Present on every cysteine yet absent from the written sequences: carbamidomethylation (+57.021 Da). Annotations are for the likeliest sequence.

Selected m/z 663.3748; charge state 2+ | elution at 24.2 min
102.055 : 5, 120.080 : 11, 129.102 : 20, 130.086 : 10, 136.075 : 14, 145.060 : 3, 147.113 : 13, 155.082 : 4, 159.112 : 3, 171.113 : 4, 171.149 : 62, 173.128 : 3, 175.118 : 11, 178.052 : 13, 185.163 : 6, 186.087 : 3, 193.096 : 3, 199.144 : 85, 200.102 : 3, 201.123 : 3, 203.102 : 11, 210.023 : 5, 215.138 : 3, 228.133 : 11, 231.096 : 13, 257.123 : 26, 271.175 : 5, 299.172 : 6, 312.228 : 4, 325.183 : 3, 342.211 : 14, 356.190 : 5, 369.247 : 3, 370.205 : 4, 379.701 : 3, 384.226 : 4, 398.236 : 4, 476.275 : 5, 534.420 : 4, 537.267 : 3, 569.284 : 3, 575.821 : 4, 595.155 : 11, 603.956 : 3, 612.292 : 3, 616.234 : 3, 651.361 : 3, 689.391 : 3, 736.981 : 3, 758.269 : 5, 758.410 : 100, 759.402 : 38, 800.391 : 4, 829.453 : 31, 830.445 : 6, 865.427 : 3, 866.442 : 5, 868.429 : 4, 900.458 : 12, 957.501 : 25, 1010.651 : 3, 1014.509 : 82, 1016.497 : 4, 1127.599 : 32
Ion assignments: 147.113 y1; 476.275 y4; 758.410 y7; 379.701 y7++; 829.453 y8; 957.501 y10; 1014.509 y11; 1127.599 y12; 199.144 b2; 312.228 b3; 369.247 b4; 129.102 y1-H2O; 130.086 y1-NH3; 171.149 a2; 155.082 int(PG); 171.113 int(IG); 186.087 int(GQ); 200.102 int(GAA); 228.133 int(IGG); 257.123 int(GGAA); 299.172 int(IGGA); 102.055 Imm-E
Top hit: VVIGGAAPGQSELK
Conf.: 99%
Monoisotopic mass: 1324.7351 Da | Precursor mass error: -0.0 ppm | Explained intensity: 67% | From protein: 4-deoxy-L-threo-5-hexosulose-uronate ketol-isomerase (kduI, P50843) | Residues: 45-58 | Species: Bacillus subtilis | Residues whose order the peaks leave open: G5-A6, P8-Q10, S11-L13

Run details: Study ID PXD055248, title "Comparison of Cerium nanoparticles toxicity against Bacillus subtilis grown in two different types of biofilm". Material from Bacillus subtilis was analysed. Sample conditions: strain: NCIB3610. Protein digestion was performed with trypsin. Mass spectrometer used: Q Exactive.